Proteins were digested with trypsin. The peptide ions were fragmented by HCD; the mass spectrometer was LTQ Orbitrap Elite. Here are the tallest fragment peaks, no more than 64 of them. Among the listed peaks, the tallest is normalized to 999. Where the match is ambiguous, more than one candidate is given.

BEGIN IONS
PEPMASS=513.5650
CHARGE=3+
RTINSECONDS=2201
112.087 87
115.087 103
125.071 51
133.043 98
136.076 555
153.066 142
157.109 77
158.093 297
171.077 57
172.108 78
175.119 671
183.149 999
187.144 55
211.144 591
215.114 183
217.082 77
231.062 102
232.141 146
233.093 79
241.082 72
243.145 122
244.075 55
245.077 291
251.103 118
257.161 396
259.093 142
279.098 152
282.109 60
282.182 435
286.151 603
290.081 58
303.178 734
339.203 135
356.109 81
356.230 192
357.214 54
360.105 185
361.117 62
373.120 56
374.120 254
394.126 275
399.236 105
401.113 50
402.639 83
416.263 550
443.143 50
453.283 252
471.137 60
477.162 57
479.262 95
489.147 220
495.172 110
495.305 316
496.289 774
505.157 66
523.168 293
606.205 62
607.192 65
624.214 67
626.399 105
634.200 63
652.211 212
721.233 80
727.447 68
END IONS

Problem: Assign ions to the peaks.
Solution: 175.119 y1 +R; 232.141 y2 +G; 303.178 y3 +A; 416.263 y4 +I; 257.161 y5++ +P; 626.399 y6 +L; 727.447 y7 +T; 279.098 b2 +YD; 394.126 b3 +D; 523.168 b4 +E; 652.211 b5 +E; 157.109 y1-H2O; 158.093 y1-NH3; 215.114 y2-NH3; 286.151 y3-NH3; 399.236 y4-NH3; 496.289 y5-NH3; 505.157 b4-H2O; 634.200 b5-H2O; 251.103 a2; 495.172 a4; 624.214 a5; 183.149 int. LP-CO; 211.144 int. LP; 217.082 int. DE-CO; 231.062 int. DD; 241.082 int. EE-H2O; 245.077 int. DE; 259.093 int. EE; 282.182 int. PIA; 290.081 int. EC[+57.0215]; 339.203 int. PIAG; 356.109 int. DEE-H2O; 360.105 int. DDE; 374.120 int. DEE; 489.147 int. DDEE; 112.087 immonium R-NH3; 133.043 immonium C(cam); 136.076 immonium Y

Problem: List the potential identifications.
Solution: {"YDDEEC[+57.0215]TLPIAGR": "very high, 99%"}

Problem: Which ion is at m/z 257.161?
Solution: m/z 257.161: y5++, the last 5 residues (PIAGR), charge 2+.

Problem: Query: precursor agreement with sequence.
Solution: Compared with the calculated m/z (513.5646), the error amounts to +0.8 ppm.